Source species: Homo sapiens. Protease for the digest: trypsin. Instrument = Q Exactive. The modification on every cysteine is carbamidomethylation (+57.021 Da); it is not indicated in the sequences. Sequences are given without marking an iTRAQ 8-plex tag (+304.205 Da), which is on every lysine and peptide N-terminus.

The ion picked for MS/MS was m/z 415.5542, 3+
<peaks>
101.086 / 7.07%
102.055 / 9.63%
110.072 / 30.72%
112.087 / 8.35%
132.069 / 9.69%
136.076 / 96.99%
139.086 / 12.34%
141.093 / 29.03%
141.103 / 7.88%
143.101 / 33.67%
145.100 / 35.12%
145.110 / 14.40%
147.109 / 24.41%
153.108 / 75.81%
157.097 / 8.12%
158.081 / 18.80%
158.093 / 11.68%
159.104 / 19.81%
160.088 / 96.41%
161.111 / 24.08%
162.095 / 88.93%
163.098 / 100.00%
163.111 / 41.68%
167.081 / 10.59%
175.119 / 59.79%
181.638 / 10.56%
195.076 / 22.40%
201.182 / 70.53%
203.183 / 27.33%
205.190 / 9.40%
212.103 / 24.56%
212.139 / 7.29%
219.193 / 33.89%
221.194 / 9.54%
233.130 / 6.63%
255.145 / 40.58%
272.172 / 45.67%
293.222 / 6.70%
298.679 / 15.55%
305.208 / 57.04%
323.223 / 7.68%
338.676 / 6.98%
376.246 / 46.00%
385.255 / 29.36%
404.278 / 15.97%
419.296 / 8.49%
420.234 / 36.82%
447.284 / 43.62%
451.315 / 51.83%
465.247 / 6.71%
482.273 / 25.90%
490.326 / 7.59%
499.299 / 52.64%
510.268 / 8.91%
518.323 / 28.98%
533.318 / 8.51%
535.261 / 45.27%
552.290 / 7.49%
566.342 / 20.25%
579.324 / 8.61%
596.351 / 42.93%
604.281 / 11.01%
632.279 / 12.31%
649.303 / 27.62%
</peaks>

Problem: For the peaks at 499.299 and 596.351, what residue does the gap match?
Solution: The spacing comes out at 97.052. That corresponds to proline (P), residue mass 97.053.

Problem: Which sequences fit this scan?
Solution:
- DDNPNLPR	0.99

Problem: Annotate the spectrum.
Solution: 112.087 (imm. R-NH3), 158.093 (y1-NH3), 175.119 (y1), 255.145 (y2-NH3), 272.172 (y2), 298.679 (y5++), 385.255 (y3), 420.234 (b1), 482.273 (y4-NH3), 499.299 (y4), 535.261 (b2), 579.324 (y5-NH3), 596.351 (y5), 632.279 (b3-NH3), 649.303 (b3)